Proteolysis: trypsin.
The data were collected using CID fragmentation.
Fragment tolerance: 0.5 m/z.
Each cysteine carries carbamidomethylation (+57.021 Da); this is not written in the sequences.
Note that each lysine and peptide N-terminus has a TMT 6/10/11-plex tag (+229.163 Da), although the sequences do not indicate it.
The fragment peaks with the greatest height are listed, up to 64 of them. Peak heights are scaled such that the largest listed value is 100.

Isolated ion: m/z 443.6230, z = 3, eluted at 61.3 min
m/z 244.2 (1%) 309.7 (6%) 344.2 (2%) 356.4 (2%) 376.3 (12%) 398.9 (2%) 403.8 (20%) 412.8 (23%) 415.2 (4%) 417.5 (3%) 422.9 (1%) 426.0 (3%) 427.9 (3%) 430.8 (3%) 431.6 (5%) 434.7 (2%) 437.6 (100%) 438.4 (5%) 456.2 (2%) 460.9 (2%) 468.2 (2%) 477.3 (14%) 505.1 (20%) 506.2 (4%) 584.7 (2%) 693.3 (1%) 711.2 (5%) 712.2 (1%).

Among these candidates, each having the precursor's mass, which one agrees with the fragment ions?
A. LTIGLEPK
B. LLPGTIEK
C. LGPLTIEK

B, which is LLPGTIEK. Match counts for b and y ions: 1 for A, 6 for B and 4 for C.

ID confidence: very likely
Fragment ions: 309.7 -> y3++; 376.3 -> y1+; 403.8 -> b6-H2O++; 412.8 -> b6++; 477.3 -> b7++; 505.1 -> y2+; 506.2 -> y2+ 13C; 711.2 -> b5+; 712.2 -> b5+ 13C